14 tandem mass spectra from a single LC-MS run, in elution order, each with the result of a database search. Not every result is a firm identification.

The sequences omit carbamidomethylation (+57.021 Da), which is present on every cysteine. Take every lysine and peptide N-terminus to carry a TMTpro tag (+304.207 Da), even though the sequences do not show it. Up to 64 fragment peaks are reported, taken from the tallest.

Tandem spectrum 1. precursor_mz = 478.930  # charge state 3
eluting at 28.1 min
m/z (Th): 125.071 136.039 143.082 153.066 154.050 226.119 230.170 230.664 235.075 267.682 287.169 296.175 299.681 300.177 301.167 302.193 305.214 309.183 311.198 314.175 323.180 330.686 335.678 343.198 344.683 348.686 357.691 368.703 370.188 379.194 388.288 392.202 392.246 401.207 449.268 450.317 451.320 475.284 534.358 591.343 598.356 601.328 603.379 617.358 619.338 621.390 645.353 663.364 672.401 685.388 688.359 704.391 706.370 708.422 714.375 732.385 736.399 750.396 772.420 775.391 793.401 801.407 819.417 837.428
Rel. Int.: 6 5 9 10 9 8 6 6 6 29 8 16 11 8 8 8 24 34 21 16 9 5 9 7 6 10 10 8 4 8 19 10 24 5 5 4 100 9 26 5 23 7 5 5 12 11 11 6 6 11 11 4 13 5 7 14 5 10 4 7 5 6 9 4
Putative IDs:
1. STS(-18.01)TSSM(+15.99)K - 40%
2. ST(-18.01)STSSM(+15.99)K - 25%
3. STST(-18.01)SSM(+15.99)K - 20%
4. anything else - 15%
Species: Homo sapiens
Identified fragments (first sequence):
267.68	y2-CH4SO^2
299.68	y2^2
305.21	tag ion
311.20	y3-CH4SO^2
343.20	y3^2
392.25	b1
451.32	y1
475.28	b2-H2O
534.36	y2-CH4SO
598.36	y2
621.39	y3-CH4SO
645.35	b4-H2O
663.36	b4
685.39	y3
708.42	y4-CH4SO
732.39	b5-H2O
750.40	b5
772.42	y4
819.42	b6-H2O
837.43	b6

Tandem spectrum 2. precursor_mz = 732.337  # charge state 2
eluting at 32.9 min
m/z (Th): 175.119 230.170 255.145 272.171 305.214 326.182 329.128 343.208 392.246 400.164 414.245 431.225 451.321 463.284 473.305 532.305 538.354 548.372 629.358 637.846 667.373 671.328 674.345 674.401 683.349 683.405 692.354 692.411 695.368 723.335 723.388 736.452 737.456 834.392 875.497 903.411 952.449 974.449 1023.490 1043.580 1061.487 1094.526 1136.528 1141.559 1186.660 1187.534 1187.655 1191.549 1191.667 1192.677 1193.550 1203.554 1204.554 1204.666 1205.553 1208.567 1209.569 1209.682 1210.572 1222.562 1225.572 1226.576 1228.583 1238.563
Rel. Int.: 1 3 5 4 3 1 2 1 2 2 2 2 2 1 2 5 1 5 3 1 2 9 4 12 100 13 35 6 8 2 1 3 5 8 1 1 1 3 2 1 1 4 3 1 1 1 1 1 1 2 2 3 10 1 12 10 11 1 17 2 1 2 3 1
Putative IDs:
1. SAS(+79.97)YPCAAPR - 99%
Calculated monoisotopic mass: 1462.6601 Da
Intensity explained: 46%
Species: Homo sapiens
Order not shown by the fragments: P5-C6
Identified fragments:
175.12	y1
255.15	y2-NH3
272.17	y2
305.21	tag ion
326.18	y3-NH3
329.13	int(PCA)
343.21	y3
392.25	b1
400.16	int(PCAA)
414.25	y4
463.28	b2
532.31	b3-H3PO4
671.33	y6
683.35	prec-H3PO4^2
695.37	b4-H3PO4
723.34	prec-H2O^2
834.39	y7
903.41	y8-H3PO4
952.45	b6-H3PO4
974.45	y9-H3PO4
1023.49	b7-H3PO4
1094.53	b8-H3PO4

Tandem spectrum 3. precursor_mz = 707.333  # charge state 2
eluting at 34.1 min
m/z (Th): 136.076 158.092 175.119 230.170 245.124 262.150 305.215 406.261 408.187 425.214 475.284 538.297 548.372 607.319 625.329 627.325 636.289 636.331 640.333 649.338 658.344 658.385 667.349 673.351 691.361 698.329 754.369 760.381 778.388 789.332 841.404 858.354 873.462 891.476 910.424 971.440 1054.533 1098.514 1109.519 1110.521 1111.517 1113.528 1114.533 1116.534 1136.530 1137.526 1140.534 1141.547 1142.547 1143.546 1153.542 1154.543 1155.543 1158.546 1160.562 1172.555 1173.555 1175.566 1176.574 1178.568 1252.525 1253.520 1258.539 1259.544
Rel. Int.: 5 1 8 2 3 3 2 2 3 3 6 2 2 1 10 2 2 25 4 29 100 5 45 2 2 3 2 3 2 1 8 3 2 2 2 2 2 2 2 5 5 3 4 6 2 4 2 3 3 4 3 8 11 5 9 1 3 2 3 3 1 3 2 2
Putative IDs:
1. TS(+79.97)SESIYSR - 98%
Calculated monoisotopic mass: 1412.6509 Da
Intensity explained: 45%
Species: Homo sapiens
Order not shown by the fragments: none
Identified fragments:
136.08	Imm-Y
158.09	y1-NH3
175.12	y1
245.12	y2-NH3
262.15	y2
305.22	tag ion
406.26	b1
408.19	y3-NH3
425.21	y3
475.28	b2-H3PO4
538.30	y4
607.32	y5-H2O
625.33	y5
658.34	prec-H3PO4^2
691.36	b4-H3PO4
698.33	prec-H2O^2
754.37	y6
778.39	b5-H3PO4
789.33	b4
841.40	y7
858.35	b5-H2O
891.48	b6-H3PO4
910.42	y8-H3PO4
971.44	b6-H2O
1054.53	b7-H3PO4

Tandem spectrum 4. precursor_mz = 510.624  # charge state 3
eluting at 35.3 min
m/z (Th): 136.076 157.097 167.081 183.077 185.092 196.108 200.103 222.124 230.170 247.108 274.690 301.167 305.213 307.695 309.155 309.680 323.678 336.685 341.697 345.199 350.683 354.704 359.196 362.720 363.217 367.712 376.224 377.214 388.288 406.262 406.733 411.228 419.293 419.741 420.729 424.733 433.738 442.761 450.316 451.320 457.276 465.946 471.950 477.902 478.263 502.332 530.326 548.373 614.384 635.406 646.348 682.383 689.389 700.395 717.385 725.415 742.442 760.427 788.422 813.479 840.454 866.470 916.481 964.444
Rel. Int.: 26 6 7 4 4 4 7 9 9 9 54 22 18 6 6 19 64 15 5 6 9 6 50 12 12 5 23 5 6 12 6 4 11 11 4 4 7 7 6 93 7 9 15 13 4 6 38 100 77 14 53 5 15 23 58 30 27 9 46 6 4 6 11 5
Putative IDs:
1. TGS(-18.01)NAAQYK - 85%
2. anything else - 15%
Calculated monoisotopic mass: 1528.8495 Da
Intensity explained: 42%
Species: Homo sapiens
Order not shown by the fragments: G2-N4
Identified fragments:
136.08	Imm-Y
305.21	tag ion
307.70	y2^2
406.26	b1
442.76	y5^2
451.32	y1
614.38	y2
646.35	b4
689.39	a5
717.39	b5
725.42	y3-NH3
742.44	y3
760.43	a6
788.42	b6
813.48	y4
916.48	b7

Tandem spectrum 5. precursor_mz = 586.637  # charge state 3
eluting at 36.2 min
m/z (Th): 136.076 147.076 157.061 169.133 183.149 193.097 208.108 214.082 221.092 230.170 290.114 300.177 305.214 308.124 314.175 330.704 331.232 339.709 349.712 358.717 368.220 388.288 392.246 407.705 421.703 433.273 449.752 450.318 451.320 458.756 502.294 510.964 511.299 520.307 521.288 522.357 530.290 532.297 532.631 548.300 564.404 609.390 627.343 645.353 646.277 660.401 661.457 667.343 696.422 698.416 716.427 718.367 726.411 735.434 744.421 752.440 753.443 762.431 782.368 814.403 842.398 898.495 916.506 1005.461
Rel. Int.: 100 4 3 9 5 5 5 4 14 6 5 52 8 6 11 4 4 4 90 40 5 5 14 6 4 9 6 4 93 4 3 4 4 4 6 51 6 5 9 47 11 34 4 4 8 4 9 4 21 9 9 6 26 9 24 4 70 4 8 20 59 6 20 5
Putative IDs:
1. SSS(+79.97)PVYGSSAK - 75%
2. SS(+79.97)SPVYGSSAK - 20%
Species: Homo sapiens
Identified fragments (first sequence):
136.08	Imm-Y
193.10	int(YG-CO)
221.09	int(YG)
290.11	int(YGS-H2O)
305.21	tag ion
308.12	int(YGS)
339.71	y4-H2O^2
368.22	y5-H2O^2
392.25	b1
449.75	y6-H2O^2
451.32	y1
458.76	y6^2
522.36	y2
548.30	b3-H3PO4
609.39	y3
645.35	b4-H3PO4
646.28	b3
696.42	y4
735.43	y5-H2O
744.42	b5-H3PO4
753.44	y5
814.40	a5
842.40	b5
898.50	y6-H2O
916.51	y6
1005.46	b6

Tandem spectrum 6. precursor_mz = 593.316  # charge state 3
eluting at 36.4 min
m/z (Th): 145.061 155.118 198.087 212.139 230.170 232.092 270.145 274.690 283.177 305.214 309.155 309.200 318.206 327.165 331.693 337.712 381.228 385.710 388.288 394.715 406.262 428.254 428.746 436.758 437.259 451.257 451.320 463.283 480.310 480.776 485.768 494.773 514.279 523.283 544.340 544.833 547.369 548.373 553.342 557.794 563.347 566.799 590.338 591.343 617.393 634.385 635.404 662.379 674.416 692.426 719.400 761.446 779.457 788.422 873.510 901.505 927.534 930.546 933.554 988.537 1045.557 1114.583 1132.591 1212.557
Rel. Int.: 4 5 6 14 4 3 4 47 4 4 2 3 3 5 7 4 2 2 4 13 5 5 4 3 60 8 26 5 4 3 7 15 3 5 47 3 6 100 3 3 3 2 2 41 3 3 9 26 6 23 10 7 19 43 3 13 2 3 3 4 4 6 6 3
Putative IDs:
1. TGQAGS(+79.97)LSGSPK - 99%
Calculated monoisotopic mass: 1776.9268 Da
Intensity explained: 61%
Species: Homo sapiens
Order not shown by the fragments: S6-L7
Identified fragments:
145.06	int(SG)
232.09	int(SGS)
274.69	y2^2
305.21	tag ion
309.20	y3-H2O^2
318.21	y3^2
337.71	y4-H2O^2
381.23	y5-H2O^2
406.26	b1
451.32	y1
463.28	b2
548.37	y2
563.35	a3
591.34	b3
617.39	y3-H2O
634.39	a4
635.40	y3
662.38	b4
674.42	y4-H2O
692.43	y4
719.40	b5
761.45	y5-H2O
779.46	y5
788.42	b6-H3PO4
901.51	b7-H3PO4
988.54	b8-H3PO4
1045.56	b9-H3PO4
1132.59	b10-H3PO4
1212.56	b10-H2O

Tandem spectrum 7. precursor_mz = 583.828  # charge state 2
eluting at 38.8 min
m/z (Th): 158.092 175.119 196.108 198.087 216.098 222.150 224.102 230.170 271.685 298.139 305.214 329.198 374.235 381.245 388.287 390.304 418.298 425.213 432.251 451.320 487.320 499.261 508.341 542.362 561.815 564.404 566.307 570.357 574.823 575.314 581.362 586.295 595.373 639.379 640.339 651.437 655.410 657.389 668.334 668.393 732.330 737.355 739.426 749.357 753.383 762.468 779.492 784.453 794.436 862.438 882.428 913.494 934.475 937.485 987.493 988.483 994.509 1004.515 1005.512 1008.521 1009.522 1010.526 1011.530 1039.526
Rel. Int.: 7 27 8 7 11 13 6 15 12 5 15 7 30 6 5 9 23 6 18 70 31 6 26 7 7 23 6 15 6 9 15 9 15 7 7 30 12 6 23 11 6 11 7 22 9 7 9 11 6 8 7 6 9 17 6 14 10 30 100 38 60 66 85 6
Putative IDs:
1. LYSGS(-18.01)PTR - 30%
2. LYSGSPT(-18.01)R - 10%
3. anything else - 60%
Identified fragments (first sequence):
158.09	y1-NH3
175.12	y1
305.21	tag ion
390.30	a1
418.30	b1
425.21	y4-NH3
499.26	y5
574.82	prec-H2O^2
575.31	prec-NH3^2
581.36	b2
586.30	y6
668.39	b3
732.33	y7-NH3
749.36	y7
794.44	b5

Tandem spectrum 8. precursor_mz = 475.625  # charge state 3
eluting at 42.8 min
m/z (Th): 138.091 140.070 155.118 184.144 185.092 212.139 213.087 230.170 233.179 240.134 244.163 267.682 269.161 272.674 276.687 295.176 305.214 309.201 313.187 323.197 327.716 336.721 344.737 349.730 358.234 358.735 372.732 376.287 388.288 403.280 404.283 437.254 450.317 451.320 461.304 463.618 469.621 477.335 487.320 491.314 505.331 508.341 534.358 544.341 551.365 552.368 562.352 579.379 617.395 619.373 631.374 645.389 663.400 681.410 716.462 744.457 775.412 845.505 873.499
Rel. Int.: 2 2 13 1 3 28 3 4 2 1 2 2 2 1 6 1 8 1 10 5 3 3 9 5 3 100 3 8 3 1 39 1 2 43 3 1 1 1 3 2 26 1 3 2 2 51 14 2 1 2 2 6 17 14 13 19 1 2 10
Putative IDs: not identified

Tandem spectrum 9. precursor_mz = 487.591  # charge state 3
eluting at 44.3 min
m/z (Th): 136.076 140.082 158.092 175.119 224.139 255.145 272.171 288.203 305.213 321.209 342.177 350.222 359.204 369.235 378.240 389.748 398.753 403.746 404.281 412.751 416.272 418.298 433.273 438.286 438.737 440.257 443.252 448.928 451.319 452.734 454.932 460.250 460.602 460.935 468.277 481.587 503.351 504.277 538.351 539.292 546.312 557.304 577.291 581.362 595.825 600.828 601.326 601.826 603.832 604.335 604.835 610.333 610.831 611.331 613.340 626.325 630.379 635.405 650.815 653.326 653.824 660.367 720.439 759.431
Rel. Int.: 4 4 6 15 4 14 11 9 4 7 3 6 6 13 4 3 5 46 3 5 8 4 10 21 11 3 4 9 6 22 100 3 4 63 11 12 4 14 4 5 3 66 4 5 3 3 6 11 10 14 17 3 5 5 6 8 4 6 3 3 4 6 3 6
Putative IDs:
1. YLRS(+79.97)PTSPR - 99%
Calculated monoisotopic mass: 1459.7509 Da
Intensity explained: 52%
Species: Homo sapiens
Order not shown by the fragments: none
Identified fragments:
136.08	Imm-Y
158.09	y1-NH3
175.12	y1
255.15	y2-NH3
272.17	y2
305.21	tag ion
342.18	y3-NH3
359.20	y3
369.24	b3^2
403.75	b4-H3PO4^2
452.73	b4^2
454.93	prec-H3PO4^3
460.25	y4
468.28	b1
481.59	prec-H2O^3
539.29	y5-H2O
546.31	b7-H3PO4^2
557.30	y5
581.36	b2
626.33	y6-H3PO4
720.44	b3-NH3

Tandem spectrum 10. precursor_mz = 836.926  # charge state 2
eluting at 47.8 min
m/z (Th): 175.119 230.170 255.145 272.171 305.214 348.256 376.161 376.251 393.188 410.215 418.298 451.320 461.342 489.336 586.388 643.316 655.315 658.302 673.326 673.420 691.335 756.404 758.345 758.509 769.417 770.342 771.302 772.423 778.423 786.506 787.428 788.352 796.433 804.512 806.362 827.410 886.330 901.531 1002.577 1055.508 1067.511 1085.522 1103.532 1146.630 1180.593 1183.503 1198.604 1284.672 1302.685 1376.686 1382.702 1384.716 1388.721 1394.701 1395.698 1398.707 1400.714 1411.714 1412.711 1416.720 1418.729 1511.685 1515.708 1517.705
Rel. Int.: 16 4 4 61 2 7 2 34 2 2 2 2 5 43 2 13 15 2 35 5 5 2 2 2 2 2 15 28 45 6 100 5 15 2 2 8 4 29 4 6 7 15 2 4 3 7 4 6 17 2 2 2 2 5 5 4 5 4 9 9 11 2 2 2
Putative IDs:
1. ALPSLN(+0.98)TGS(+79.97)SSPR as its M+1 isotope - 80%
2. anything else - 20%
Identified fragments:
175.12	y1
255.15	y2-NH3
272.17	y2
305.21	tag ion
348.26	a1
376.25	b1
461.34	a2
489.34	b2
586.39	b3
673.33	y7-H3PO4
673.42	b4
758.51	a5
771.30	y7
786.51	b5
787.43	prec-H3PO4^2
788.35	y8-H3PO4
827.41	prec-H2O^2
886.33	y8
901.53	b6
1002.58	b7
1085.52	y11-H3PO4
1183.50	y11
1198.60	y12-H3PO4
1302.69	b11-H3PO4

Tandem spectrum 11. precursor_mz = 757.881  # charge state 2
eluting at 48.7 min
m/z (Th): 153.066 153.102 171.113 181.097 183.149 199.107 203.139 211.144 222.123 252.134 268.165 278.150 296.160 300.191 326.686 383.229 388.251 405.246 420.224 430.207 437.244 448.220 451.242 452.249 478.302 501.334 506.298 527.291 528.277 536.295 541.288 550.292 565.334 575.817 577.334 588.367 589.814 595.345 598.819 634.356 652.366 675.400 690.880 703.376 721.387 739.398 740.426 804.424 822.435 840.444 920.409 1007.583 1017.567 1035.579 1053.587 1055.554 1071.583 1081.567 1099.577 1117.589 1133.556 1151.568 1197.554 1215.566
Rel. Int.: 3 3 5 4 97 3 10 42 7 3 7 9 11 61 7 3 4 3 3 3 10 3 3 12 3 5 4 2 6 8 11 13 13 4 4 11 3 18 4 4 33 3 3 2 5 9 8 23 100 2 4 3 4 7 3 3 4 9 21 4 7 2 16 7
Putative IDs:
1. M(+15.99)LSST(+79.97)PPTPIA - 98%
Calculated monoisotopic mass: 1513.7424 Da
Intensity explained: 70%
Species: Homo sapiens
Order not shown by the fragments: P6-T8, I10-A11
Identified fragments:
171.11	int(PT-CO)
181.10	int(PT-H2O)
183.15	int(PI-CO)
199.11	int(PT)
203.14	y2
211.14	int(PI)
278.15	int(PPT-H2O)
296.16	int(PPT)
300.19	y3
383.23	y4-H2O
452.25	b1
501.33	b2-CH4SO
506.30	int(PPTPI)
565.33	b2
577.33	y6-H2O
588.37	b3-CH4SO
595.35	y6
634.36	b3-H2O
652.37	b3
675.40	b4-CH4SO
721.39	b4-H2O
739.40	b4
822.44	b5-H3PO4
920.41	b5
1117.59	b8-H3PO4
1151.57	b8-CH4SO
1197.55	b8-H2O
1215.57	b8

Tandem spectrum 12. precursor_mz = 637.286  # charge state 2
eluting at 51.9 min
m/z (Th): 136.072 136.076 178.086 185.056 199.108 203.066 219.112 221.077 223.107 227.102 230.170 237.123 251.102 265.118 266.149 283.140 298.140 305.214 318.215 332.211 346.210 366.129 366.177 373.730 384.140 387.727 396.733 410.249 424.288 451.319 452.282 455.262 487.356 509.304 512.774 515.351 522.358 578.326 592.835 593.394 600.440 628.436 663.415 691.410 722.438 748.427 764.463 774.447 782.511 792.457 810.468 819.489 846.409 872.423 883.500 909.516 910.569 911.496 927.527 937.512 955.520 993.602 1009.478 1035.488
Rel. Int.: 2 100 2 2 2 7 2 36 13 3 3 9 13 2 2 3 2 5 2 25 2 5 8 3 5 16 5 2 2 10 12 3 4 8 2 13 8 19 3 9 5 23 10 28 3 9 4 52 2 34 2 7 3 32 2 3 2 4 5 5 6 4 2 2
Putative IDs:
1. FGS(+79.97)LTYSD - 98%
Calculated monoisotopic mass: 1272.5600 Da
Intensity explained: 54%
Species: Homo sapiens
Order not shown by the fragments: S3-T5, S7-D8
Identified fragments:
136.08	Imm-Y
203.07	y2-H2O
221.08	y2
223.11	int(YS-CO)
237.12	int(TY-CO)
251.10	int(YS)
265.12	int(TY)
305.21	tag ion
366.13	y3-H2O
384.14	y3
424.29	a1
452.28	b1
509.30	b2
578.33	b3-H3PO4
691.41	b4-H3PO4
792.46	b5-H3PO4
872.42	b5-H2O
955.52	b6-H3PO4
1035.49	b6-H2O

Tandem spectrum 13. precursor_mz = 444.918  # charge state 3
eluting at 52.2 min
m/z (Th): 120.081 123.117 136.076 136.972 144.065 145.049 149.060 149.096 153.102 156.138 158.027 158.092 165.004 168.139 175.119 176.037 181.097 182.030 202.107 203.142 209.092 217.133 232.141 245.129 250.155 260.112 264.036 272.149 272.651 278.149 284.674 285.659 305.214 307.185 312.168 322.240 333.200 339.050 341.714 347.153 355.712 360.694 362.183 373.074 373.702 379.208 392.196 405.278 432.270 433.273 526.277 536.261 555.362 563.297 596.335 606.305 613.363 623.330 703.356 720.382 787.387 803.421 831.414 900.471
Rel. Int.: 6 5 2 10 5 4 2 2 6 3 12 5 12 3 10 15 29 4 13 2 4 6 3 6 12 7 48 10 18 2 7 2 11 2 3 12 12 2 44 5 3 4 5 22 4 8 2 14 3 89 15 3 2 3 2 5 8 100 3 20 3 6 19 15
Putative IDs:
1. QPT(-18.01)PPFFGR - 90%
Calculated monoisotopic mass: 1331.7311 Da
Intensity explained: 53%
Species: Homo sapiens
Order not shown by the fragments: none
Identified fragments:
120.08	Imm-F
153.10	int(PT(-18.01)-CO)
158.09	y1-NH3
175.12	y1
181.10	int(PT(-18.01))
217.13	int(PF-CO)
232.14	y2
245.13	int(PF)
278.15	int(PT(-18.01)P)
305.21	tag ion
312.17	y5^2
360.69	y6^2
362.18	y3-NH3
379.21	y3
392.20	int(PFF)
405.28	a1
433.27	b1
526.28	y4
596.34	b3-NH3
606.31	y5-NH3
613.36	b3
623.33	y5
703.36	y6-NH3
720.38	y6
803.42	y7
900.47	y8

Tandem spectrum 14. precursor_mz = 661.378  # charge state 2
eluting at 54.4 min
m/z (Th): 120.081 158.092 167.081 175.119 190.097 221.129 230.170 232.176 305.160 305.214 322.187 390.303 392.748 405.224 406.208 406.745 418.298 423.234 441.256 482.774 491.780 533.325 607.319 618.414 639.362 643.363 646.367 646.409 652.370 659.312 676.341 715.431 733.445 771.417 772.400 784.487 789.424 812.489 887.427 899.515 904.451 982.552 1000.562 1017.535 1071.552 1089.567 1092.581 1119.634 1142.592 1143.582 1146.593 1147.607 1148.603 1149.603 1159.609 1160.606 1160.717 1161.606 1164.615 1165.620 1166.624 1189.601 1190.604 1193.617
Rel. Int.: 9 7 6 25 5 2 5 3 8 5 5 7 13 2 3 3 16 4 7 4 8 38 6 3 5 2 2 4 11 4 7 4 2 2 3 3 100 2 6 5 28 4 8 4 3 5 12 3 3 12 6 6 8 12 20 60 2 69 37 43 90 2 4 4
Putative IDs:
1. IDIS(-18.01)PSTFR - 85%
2. anything else - 15%
Calculated monoisotopic mass: 1320.7362 Da
Intensity explained: 42%
Species: Homo sapiens
Order not shown by the fragments: none
Identified fragments:
120.08	Imm-F
158.09	y1-NH3
167.08	int(S(-18.01)P)
175.12	y1
305.16	y2-NH3
305.21	tag ion
322.19	y2
390.30	a1
405.22	y3-H2O
406.21	y3-NH3
418.30	b1
423.23	y3
533.33	b2
607.32	y5
618.41	a3
646.41	b3
652.37	prec-H2O^2
659.31	y6-NH3
676.34	y6
715.43	b4
771.42	y7-H2O
772.40	y7-NH3
784.49	a5
789.42	y7
812.49	b5
887.43	y8-NH3
899.52	b6
904.45	y8
982.55	b7-H2O
1000.56	b7

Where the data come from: Source organism: Homo sapiens. Sample details: run type: fraction series; extract: Fe-NTA phosphopeptide enrichment; fraction: 22. Enzyme used for proteolysis: trypsin. Precursors were fragmented using HCD; instrument: Orbitrap Ascend.